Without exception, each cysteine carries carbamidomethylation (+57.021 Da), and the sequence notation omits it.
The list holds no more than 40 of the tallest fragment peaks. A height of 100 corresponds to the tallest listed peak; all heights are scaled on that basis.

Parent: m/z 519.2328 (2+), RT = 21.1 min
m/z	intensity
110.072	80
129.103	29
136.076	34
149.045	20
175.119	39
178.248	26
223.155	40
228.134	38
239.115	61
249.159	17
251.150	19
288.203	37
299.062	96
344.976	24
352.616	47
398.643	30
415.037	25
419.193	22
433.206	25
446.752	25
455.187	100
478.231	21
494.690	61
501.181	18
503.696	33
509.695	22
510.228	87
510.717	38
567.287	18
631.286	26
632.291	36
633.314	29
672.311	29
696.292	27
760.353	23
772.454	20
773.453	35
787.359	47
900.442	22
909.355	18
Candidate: QEM[+15.9949]SIEER (outside chance)
Neutral mass: 1036.451 Da
Fragment assignments:
175.119,y1
433.206,y3
510.228,p-H2O²⁺
510.717,p-NH3²⁺
633.314,y5

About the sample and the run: organism=Moorella thermoacetica ATCC 39073. Sample conditions: strain: ATCC 39073. Protease: trypsin. The peptide ions were fragmented by HCD; the mass spectrometer was Orbitrap Fusion Lumos.